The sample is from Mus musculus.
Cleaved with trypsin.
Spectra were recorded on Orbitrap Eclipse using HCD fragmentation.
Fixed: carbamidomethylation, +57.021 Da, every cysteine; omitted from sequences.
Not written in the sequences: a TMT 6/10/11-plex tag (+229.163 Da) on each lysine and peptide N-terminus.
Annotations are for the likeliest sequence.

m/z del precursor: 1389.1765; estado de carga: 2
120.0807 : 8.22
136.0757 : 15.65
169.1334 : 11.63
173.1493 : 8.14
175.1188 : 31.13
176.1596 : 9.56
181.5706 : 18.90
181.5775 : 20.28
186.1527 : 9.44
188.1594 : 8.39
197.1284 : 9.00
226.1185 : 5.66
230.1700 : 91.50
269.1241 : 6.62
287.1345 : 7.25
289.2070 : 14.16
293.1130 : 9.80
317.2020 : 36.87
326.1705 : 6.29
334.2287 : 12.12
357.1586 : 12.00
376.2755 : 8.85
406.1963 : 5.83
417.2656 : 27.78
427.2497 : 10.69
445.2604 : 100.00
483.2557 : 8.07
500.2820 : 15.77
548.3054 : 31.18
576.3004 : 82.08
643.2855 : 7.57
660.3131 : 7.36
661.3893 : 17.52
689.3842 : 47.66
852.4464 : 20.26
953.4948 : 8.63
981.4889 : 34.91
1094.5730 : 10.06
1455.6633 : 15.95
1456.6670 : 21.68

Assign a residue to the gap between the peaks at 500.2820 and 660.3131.
Gap 160.0311: cysteine (C) with carbamidomethylation, residue mass 160.0306.

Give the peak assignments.
y1 (175.1188); y4 (500.2820); y5 (660.3131); y12 (1455.6633); b1 (317.2020); b2 (445.2604); b3 (576.3004); b4 (689.3842); b5 (852.4464); b6 (981.4889); b7 (1094.5730); y2-NH3 (287.1345); y4-NH3 (483.2557); y5-NH3 (643.2855); b2-H2O (427.2497); a1 (289.2070); a2 (417.2656); a3 (548.3054); a4 (661.3893); a6 (953.4948); int(PV-CO) (169.1334); int(PV) (197.1284); int(YE) (293.1130); int(PVE) (326.1705); int(VCP) (357.1586); int(IYE) (406.1963); immonium F (120.0807); immonium Y (136.0757); cleaved tag (230.1700); y12 iso1 (1456.6670)

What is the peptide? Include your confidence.
- SQMIYEIIDNSQGFYVCPVER | 0.99

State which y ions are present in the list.
y1, y4, y5 and y12.